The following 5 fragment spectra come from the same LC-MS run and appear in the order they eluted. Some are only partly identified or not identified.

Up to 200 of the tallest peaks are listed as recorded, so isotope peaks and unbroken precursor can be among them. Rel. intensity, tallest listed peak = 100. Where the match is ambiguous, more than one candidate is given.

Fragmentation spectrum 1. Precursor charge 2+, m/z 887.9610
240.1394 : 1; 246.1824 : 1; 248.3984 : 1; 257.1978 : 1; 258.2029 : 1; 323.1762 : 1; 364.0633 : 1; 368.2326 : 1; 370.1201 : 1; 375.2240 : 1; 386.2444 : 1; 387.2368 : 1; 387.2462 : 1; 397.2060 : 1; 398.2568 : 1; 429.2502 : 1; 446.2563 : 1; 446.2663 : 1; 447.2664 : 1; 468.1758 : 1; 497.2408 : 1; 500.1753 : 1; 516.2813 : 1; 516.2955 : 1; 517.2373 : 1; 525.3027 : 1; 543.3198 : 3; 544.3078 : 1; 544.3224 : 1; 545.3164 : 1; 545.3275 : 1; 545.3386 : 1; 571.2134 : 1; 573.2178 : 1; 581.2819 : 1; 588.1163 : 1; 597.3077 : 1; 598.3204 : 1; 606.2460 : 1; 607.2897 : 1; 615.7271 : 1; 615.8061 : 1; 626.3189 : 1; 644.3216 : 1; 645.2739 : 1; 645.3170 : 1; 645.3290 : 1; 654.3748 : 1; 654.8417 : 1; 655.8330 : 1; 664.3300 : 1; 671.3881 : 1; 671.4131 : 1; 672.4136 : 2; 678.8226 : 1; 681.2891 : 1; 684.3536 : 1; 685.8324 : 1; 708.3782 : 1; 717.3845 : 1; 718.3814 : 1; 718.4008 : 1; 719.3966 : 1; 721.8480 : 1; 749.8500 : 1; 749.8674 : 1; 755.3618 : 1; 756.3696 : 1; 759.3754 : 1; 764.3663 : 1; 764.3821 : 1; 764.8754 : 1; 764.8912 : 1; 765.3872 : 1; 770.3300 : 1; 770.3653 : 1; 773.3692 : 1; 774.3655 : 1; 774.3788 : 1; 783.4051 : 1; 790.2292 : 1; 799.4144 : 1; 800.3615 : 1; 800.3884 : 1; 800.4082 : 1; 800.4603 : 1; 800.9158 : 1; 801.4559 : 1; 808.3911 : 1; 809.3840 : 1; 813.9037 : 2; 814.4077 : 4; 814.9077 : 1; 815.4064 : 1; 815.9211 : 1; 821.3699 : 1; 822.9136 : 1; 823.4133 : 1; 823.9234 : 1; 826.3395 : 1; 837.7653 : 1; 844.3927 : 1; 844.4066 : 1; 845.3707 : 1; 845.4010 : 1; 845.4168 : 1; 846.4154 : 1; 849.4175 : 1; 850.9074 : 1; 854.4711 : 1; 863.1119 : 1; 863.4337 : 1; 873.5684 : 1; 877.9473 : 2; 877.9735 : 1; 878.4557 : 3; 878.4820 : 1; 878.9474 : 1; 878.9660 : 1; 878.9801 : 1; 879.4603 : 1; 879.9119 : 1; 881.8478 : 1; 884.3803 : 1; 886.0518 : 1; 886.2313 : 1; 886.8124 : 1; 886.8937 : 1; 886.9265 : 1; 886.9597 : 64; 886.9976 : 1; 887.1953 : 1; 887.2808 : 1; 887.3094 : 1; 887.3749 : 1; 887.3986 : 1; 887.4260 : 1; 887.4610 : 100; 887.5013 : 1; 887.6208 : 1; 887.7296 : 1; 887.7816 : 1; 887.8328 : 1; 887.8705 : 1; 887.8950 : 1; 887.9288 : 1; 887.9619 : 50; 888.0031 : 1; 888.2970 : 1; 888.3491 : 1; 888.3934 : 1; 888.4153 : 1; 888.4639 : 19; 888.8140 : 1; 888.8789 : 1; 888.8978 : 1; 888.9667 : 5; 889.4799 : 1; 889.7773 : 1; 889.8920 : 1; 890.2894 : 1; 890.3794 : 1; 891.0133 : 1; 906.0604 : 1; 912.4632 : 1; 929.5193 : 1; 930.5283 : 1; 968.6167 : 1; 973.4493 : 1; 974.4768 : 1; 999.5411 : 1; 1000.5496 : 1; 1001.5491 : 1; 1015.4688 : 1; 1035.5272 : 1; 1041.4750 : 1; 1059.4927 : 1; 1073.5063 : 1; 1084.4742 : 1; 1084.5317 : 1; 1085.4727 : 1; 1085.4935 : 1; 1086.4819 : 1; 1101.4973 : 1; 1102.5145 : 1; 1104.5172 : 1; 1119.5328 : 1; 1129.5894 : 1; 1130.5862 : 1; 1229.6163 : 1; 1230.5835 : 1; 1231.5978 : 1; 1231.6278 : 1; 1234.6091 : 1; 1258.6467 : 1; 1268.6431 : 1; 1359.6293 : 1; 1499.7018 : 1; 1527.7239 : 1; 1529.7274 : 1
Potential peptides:
  SQST[Dehydrated]LFEAQQQELKR - very weak, 15%
  S[Dehydrated]QSTLFEAQQQELKR - very weak, 10%
  SQS[Dehydrated]TLFEAQQQELKR - very weak, 10%
Same sequence; the site is what is uncertain.
Peaks accounted for (best match): 545.3386 -> y4, 801.4559 -> y6, 929.5193 -> y7, 1000.5496 -> y8, 1129.5894 -> y9, 846.4154 -> b8, 1102.5145 -> b10, 1230.5835 -> b11, 1359.6293 -> b12, 800.9158 -> b14²⁺, 1258.6467 -> y10-H2O, 1085.4935 -> b10-NH3, 887.9619 -> precursor²⁺, 930.5283 -> y7 13C, 1001.5491 -> y8 13C, 1130.5862 -> y9 13C

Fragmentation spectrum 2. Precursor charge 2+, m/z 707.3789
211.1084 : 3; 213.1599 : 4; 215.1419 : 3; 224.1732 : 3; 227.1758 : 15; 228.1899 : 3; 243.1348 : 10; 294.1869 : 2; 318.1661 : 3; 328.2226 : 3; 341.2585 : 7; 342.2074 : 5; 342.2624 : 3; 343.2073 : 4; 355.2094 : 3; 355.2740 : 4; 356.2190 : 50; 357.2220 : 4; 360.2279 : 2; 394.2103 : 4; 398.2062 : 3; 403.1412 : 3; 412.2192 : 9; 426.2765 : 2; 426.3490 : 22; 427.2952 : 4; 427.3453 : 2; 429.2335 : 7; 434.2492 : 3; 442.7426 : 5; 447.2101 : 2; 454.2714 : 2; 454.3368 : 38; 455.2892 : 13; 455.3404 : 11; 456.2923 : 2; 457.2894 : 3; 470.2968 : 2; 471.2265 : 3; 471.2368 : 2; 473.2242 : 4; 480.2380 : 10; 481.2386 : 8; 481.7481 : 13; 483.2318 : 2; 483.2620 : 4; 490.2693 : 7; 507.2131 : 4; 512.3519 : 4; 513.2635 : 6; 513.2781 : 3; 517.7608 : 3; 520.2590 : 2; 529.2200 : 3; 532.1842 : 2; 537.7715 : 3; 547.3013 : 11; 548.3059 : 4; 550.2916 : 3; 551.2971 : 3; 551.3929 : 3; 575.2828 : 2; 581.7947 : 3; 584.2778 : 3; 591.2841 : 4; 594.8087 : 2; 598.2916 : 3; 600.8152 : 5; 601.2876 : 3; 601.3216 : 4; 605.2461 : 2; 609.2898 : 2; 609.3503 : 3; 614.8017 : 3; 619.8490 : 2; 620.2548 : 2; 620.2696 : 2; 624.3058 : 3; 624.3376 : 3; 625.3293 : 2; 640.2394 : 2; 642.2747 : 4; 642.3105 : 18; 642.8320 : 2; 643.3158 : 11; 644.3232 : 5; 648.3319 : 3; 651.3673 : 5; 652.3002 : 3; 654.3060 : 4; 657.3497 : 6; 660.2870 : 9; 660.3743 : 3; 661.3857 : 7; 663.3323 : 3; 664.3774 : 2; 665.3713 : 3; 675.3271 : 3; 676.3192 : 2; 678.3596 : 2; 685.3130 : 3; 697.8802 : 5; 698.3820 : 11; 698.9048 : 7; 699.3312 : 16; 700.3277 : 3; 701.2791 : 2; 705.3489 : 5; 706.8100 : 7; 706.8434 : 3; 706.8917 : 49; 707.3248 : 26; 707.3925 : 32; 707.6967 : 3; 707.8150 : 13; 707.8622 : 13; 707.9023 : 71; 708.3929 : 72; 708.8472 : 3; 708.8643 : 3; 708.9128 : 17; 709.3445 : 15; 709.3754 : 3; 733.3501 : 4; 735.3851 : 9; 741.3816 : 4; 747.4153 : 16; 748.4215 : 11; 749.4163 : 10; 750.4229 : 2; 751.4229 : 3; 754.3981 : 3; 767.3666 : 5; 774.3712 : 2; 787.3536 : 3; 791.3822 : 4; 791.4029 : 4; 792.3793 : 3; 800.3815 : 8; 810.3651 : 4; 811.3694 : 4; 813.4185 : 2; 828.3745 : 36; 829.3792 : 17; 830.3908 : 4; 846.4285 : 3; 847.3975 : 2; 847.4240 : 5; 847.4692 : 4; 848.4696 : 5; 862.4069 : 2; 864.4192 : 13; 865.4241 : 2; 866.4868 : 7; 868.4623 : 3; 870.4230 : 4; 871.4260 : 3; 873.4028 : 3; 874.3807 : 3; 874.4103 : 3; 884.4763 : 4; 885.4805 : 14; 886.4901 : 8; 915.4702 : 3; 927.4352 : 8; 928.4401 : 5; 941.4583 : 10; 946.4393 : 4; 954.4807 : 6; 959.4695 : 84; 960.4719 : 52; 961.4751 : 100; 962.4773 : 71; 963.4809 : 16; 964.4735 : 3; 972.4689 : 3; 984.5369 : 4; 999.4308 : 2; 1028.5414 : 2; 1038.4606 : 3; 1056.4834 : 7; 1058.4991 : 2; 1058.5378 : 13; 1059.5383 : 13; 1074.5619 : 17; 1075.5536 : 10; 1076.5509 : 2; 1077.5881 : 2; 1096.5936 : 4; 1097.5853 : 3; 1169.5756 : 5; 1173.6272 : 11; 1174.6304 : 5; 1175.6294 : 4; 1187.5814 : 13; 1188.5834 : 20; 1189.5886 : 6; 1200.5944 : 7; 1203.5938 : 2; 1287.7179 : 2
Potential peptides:
  IIEVPAKDTEGEL - very strong, 99%
Chemical formula: C62H104N14O23
Peaks accounted for: 318.1661 -> y3, 447.2101 -> y4, 791.3822 -> y7, 959.4695 -> y9, 480.2380 -> y9²⁺, 1058.5378 -> y10, 1187.5814 -> y11, 227.1758 -> b2, 356.2190 -> b3, 455.2892 -> b4, 1096.5936 -> b10, 243.1348 -> y2-H2O, 941.4583 -> y9-H2O, 471.2368 -> y9-H2O²⁺, 1169.5756 -> y11-H2O, 328.2226 -> a3, 427.2952 -> a4, 412.2192 -> int PAKD, 642.3105 -> int PAKDTE, 357.2220 -> b3 13C, 456.2923 -> b4 13C, 643.3158 -> int PAKDTE 13C, 644.3232 -> int PAKDTE 13C2, 792.3793 -> y7 13C, 960.4719 -> y9 13C, 1059.5383 -> y10 13C

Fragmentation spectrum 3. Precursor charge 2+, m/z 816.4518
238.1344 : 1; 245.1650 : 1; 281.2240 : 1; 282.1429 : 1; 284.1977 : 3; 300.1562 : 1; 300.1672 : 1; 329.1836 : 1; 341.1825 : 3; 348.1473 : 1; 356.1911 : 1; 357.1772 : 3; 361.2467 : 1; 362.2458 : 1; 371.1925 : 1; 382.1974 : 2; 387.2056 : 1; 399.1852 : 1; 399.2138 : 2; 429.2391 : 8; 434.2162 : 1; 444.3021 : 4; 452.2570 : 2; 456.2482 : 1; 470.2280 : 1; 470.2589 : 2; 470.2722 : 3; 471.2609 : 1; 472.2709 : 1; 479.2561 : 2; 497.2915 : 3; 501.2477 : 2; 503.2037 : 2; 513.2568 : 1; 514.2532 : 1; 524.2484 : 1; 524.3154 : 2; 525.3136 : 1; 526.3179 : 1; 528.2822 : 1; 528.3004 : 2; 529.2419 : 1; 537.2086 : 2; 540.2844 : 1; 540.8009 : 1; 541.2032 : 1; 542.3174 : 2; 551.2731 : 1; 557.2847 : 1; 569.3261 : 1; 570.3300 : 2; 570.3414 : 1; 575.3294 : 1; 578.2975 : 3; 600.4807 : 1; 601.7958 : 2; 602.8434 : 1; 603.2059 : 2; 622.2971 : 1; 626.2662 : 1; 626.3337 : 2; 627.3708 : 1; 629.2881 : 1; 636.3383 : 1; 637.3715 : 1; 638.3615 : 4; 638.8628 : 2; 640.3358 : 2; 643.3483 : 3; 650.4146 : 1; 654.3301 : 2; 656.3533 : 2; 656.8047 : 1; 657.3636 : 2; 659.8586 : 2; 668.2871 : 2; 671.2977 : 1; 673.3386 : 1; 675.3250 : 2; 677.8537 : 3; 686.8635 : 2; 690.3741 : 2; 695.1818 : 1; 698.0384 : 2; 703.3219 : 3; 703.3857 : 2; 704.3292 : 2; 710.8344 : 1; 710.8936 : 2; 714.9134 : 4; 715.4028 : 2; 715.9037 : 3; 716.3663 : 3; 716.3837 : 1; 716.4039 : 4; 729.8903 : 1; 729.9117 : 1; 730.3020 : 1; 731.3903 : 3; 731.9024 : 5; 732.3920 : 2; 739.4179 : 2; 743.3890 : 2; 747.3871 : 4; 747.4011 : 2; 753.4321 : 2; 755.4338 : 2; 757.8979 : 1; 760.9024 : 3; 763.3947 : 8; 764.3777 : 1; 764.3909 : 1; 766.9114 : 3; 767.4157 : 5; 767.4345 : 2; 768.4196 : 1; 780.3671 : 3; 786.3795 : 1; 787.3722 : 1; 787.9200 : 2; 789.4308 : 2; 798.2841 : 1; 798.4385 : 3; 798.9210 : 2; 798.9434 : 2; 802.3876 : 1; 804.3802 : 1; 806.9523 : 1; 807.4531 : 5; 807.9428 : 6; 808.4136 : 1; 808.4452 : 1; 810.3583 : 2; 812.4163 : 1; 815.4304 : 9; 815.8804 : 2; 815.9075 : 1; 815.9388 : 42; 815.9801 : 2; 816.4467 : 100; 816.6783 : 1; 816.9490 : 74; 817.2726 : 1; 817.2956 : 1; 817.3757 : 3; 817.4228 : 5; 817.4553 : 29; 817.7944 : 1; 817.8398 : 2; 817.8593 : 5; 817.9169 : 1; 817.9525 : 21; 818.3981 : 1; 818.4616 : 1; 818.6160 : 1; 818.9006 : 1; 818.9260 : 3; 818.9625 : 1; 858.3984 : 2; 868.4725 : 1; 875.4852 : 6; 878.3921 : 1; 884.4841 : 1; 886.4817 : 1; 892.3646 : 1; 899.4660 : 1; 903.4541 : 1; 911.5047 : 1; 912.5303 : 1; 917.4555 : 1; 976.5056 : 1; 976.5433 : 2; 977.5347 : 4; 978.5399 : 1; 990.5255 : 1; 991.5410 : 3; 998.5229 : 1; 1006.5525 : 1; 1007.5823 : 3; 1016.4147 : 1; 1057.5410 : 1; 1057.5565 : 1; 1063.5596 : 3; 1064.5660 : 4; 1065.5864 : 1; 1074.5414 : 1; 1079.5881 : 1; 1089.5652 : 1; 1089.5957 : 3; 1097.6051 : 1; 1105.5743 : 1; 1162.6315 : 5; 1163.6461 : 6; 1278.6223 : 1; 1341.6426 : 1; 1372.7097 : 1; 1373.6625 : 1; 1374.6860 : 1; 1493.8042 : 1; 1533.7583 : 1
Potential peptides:
  VTIDIVNLHLHSNR isolated at M+1 - very strong, 99%
Chemical formula: C71H119N23O21
Peaks accounted for: 513.2568 -> y4, 626.3337 -> y5, 763.3947 -> y6, 990.5255 -> y8, 1089.5957 -> y9, 715.9037 -> y12²⁺, 429.2391 -> b4, 542.3174 -> b5, 755.4338 -> b7, 757.8979 -> y13-NH3²⁺, 524.3154 -> b5-H2O, 806.9523 -> precursor-H2O²⁺, 807.4531 -> precursor-NH3²⁺, 525.3136 -> b5-H2O 13C, 716.4039 -> y12²⁺ 13C

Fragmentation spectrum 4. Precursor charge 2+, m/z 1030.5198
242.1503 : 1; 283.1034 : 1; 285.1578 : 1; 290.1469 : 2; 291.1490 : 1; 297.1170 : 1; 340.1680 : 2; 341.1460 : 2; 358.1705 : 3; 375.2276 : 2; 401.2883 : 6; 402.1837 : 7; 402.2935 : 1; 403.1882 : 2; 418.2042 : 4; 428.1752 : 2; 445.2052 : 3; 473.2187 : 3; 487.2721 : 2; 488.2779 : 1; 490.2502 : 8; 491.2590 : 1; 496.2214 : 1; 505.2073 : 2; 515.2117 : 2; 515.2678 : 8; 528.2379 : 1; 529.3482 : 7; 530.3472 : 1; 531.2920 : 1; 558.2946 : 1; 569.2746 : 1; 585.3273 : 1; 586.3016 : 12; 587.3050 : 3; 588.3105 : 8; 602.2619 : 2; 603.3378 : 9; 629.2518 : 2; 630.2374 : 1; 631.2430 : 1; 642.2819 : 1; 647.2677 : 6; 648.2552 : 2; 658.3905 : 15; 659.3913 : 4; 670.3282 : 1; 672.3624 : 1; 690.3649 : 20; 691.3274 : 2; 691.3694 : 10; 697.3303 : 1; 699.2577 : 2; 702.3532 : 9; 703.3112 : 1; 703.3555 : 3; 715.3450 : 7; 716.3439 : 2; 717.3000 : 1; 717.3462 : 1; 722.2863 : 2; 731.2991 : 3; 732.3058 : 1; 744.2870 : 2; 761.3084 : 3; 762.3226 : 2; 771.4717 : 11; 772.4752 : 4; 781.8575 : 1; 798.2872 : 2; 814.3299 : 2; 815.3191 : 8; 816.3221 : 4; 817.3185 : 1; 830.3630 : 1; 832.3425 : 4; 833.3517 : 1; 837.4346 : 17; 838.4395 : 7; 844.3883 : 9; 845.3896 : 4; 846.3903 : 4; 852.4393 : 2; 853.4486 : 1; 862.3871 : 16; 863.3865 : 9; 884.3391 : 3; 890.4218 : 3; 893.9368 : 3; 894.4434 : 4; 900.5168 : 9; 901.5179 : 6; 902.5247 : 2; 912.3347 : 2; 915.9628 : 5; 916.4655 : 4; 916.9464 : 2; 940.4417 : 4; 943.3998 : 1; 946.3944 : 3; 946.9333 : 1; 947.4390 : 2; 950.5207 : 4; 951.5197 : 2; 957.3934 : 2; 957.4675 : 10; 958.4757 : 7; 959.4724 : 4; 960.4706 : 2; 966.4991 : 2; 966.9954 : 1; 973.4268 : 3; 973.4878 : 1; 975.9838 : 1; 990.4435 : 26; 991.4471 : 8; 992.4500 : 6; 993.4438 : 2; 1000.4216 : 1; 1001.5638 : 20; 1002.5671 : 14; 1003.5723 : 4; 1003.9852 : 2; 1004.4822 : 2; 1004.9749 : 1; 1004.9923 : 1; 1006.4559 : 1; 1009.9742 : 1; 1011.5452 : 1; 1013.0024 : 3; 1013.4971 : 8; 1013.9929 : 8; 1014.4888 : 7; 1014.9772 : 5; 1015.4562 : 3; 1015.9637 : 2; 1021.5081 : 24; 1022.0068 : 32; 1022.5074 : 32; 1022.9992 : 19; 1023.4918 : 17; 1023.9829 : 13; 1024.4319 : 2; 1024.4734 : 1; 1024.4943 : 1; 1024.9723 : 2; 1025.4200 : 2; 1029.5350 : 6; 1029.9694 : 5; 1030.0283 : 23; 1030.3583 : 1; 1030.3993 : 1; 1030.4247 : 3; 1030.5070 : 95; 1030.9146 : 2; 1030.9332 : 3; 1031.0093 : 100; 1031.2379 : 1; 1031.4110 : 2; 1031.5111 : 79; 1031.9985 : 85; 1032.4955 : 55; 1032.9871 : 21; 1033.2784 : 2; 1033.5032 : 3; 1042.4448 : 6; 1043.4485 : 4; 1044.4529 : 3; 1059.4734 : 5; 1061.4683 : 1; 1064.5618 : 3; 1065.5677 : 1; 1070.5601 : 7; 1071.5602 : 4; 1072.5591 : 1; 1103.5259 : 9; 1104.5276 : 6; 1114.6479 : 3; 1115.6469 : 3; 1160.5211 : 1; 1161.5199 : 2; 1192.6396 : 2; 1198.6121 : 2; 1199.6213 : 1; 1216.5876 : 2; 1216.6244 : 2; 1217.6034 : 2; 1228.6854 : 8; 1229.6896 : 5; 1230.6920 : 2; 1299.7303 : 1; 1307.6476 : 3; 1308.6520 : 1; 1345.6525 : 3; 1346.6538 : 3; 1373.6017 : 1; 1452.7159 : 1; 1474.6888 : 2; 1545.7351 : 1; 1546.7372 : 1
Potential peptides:
  IC[Carbamidomethyl]QLAEKLIQC[Carbamidomethyl]NGLQDR isolated at M+1 - very strong, 99%
Chemical formula: C85H147N27O28S2
Peaks accounted for: 290.1469 -> y2, 418.2042 -> y3, 531.2920 -> y4, 588.3105 -> y5, 702.3532 -> y6, 862.3871 -> y7, 990.4435 -> y8, 1103.5259 -> y9, 1216.6244 -> y10, 973.4878 -> y16²⁺, 402.1837 -> b3, 515.2678 -> b4, 586.3016 -> b5, 715.3450 -> b6, 973.4268 -> y8-NH3, 1198.6121 -> y10-H2O, 569.2746 -> b5-NH3, 697.3303 -> b6-H2O, 487.2721 -> a4, 1021.5081 -> precursor-NH3²⁺, 1030.0283 -> precursor²⁺, 285.1578 -> int NGL, 473.2187 -> int C[Carbamidomethyl]QLA, 403.1882 -> b3 13C, 587.3050 -> b5 13C, 703.3555 -> y6 13C, 716.3439 -> b6 13C, 717.3462 -> b6 13C2, 863.3865 -> y7 13C, 991.4471 -> y8 13C, 992.4500 -> y8 13C2, 1022.0068 -> precursor-NH3²⁺ 13C, 1022.5074 -> precursor-NH3²⁺ 13C2, 1104.5276 -> y9 13C, 1199.6213 -> y10-H2O 13C

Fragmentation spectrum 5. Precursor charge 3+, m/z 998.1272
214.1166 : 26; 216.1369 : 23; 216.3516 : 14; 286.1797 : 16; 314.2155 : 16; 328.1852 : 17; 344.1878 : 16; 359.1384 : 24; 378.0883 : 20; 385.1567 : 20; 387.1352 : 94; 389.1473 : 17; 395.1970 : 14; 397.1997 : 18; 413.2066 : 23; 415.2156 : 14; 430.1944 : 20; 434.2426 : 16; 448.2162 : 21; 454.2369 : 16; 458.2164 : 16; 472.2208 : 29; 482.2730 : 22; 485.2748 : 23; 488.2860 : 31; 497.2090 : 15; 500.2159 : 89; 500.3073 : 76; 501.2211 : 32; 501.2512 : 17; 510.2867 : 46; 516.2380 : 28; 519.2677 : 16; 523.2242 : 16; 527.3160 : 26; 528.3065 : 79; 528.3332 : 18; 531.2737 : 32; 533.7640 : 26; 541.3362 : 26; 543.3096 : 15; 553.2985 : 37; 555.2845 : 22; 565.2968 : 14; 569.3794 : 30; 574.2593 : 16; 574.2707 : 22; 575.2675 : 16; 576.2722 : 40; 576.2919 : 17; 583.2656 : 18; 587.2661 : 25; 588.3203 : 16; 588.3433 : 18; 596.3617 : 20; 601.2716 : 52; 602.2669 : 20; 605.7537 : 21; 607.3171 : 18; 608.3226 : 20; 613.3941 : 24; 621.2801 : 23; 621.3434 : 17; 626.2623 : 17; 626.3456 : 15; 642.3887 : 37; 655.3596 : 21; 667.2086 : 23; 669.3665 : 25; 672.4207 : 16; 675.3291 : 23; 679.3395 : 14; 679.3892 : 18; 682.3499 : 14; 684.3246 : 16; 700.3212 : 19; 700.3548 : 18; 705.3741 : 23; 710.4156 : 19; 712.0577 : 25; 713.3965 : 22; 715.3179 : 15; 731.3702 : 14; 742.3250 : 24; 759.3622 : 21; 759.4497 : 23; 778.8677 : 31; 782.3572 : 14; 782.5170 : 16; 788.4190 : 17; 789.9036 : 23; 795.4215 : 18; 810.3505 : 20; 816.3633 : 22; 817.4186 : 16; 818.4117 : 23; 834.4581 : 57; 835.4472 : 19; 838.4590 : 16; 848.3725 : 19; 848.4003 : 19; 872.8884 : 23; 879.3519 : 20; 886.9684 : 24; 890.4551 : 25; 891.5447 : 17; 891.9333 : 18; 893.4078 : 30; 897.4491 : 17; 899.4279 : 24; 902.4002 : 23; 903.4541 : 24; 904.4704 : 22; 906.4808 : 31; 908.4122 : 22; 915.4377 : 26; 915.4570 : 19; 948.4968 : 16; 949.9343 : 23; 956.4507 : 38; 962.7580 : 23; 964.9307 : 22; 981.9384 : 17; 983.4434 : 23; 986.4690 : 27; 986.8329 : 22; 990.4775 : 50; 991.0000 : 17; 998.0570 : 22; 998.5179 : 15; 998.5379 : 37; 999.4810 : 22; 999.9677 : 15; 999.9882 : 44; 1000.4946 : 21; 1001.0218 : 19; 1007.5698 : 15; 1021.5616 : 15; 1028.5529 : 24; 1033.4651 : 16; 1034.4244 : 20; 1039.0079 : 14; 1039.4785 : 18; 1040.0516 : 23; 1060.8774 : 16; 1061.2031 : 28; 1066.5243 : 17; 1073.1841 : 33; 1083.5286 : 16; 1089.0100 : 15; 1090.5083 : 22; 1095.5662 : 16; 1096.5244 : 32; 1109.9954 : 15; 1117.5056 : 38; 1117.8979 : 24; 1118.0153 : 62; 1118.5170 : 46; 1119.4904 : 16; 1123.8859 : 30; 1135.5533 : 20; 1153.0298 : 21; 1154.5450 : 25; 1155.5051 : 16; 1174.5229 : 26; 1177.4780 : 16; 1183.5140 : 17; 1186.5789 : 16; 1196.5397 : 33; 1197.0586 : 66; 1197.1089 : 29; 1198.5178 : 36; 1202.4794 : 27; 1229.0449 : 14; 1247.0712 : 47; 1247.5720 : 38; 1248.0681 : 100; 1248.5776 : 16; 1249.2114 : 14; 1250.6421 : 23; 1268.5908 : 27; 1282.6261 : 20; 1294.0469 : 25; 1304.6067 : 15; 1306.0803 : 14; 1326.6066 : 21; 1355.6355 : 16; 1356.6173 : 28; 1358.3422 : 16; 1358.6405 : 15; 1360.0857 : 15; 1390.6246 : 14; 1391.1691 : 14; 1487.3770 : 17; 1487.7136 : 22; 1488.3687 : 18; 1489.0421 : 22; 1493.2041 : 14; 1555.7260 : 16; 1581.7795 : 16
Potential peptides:
  C[Pyro-carbamidomethyl]GSVITSAGITFAGASYHAAC[Carbamidomethyl]FLC[Carbamidomethyl]VTC[Carbamidomethyl]K - very weak, 35%
Peaks accounted for: 872.8884 -> y15²⁺, 908.4122 -> y16²⁺, 981.9384 -> y17²⁺, 1089.0100 -> y19²⁺, 1117.5056 -> y20²⁺, 1153.0298 -> y21²⁺, 1196.5397 -> y22²⁺, 1247.0712 -> y23²⁺, 387.1352 -> b4, 500.2159 -> b5, 601.2716 -> b6, 816.3633 -> b9, 1033.4651 -> b21²⁺, 583.2656 -> b6-H2O, 1358.6405 -> b15-H2O, 1154.5450 -> b23-H2O²⁺, 359.1384 -> a4, 472.2208 -> a5, 501.2211 -> b5 13C, 1118.0153 -> y20²⁺ 13C, 1118.5170 -> y20²⁺ 13C2, 1247.5720 -> y23²⁺ 13C, 1248.0681 -> y23²⁺ 13C2, 1248.5776 -> y23²⁺ 13C3

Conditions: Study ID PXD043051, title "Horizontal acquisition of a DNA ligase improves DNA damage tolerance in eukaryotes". Organism(s): Adineta vaga. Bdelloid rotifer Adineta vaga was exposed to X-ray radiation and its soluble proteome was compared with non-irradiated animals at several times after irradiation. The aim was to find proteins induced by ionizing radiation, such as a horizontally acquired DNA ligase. Soluble protein extraction by Dounce lysis, dialysis, FASP tryptic digestion, nanoUHPLC (C18 25 cm) on timsTOF Pro (Bruker) nanoLC-MS/MS. Recorded for this sample: material: whole animal soluble protein extract. The proteins had been digested by trypsin. Mass spectrometer: timsTOF Pro.